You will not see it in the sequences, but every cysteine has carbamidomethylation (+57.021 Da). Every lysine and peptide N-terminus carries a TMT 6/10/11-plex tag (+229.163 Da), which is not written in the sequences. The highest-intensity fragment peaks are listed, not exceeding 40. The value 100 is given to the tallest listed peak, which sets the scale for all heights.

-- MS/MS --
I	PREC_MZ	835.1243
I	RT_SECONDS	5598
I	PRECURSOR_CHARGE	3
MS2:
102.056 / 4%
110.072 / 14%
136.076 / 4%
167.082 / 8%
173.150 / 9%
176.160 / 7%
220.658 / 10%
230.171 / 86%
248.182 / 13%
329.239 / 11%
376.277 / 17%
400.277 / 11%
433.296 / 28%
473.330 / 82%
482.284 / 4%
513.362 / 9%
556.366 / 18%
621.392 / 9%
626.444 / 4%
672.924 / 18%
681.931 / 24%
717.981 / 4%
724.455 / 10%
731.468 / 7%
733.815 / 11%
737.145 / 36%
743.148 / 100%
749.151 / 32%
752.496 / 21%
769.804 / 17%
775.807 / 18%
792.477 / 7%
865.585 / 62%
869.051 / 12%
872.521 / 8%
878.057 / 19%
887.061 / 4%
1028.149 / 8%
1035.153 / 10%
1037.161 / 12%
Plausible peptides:
* VAIIRT[Phospho]PPKS[Phospho]PAT[Phospho]PK (confidence 0.99)
Error: +5.0 ppm
Protein match: Microtubule-associated protein 2 (Map2, P20357)
Precursor neutral mass: 2502.351 Da
Residues the ladder does not order: R5-T6, P7-T13
Interpreted peaks: 230.171 -> cleaved tag, 329.239 -> b1, 376.277 -> y1, 400.277 -> b2, 433.296 -> b6-98^2, 473.330 -> y2, 482.284 -> b6^2, 513.362 -> b3, 556.366 -> y3-98, 626.444 -> b4, 724.455 -> y5-98, 792.477 -> b10-98^2, 865.585 -> b6-98

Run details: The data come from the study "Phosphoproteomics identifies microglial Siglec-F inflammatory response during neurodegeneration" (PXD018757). Organism: Mus musculus. Digestion enzyme: trypsin. The fragmentation method was HCD.